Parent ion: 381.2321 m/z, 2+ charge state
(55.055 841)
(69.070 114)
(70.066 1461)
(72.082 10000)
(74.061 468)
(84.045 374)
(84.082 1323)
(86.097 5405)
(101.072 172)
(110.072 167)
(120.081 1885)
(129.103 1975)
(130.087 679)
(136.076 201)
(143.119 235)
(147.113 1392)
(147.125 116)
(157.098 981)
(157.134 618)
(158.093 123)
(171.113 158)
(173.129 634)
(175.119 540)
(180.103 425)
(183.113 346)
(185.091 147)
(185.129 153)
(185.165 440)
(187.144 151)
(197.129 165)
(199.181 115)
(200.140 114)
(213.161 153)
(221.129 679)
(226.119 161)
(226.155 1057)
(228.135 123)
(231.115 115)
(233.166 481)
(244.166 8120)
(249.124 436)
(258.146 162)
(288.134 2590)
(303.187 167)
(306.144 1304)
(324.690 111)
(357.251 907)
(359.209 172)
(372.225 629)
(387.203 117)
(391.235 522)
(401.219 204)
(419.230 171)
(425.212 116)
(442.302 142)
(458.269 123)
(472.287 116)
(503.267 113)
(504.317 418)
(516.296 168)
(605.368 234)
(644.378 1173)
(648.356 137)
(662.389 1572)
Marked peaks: 147.113 y1 +K; 244.166 y2 +P; 357.251 y3 +I; 504.317 y4 +F; 605.368 y5 +T; 303.187 y5^2; 662.389 y6 +G; 157.098 b2 +VG; 258.146 b3 +T; 130.087 y1-NH3; 226.155 y2-H2O; 644.378 y6-H2O; 387.203 b4-H2O; 129.103 a2; 372.225 precursor-H2O^2; 221.129 internal TF-CO; 231.115 internal TF-H2O; 249.124 internal TF; 288.134 internal GTF-H2O; 306.144 internal GTF; 419.230 internal GTFI; 70.066 immonium P; 72.082 immonium V; 74.061 immonium T; 84.082 immonium K-NH3; 86.097 immonium L/I; 120.081 immonium F
Putative peptide: VGTFIPK
Chance of being right: 99%
Molecular formula: C37H60N8O9; Mass error: +1.7 ppm; Share of listed intensity explained: 83%; Backbone bonds with an ion: 6 of 6; Protein: DUF1295-domain-containing protein (SMACR_00167, A0A8S8ZFG2); Measured neutral mass: 760.450 Da; Order not shown by the fragments: none

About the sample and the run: The biological material was derived from Sordaria macrospora. The study asks which proteins interact with the putative nucleoporin POM33 in Sordaria macrospora, and whether it anchors the STRIPAK complex. TagRFP-T pulldowns from a POM33-TagRFP-T complemented deletion strain were compared with a free TagRFP-T control strain, with three biological replicates in two independent experiments, followed by label-free quantification. Experimental condition: material: mycelium; medium: biomalt maize medium (BMM), liquid; time: 3 days growth; extract: anti-TagRFP-T pulldown, in-gel tryptic digest. The proteins were cleaved with trypsin. Source instrument: Q Exactive HF. Fragment m/z values are singly charged equivalents where a charge could be assigned, and as recorded otherwise.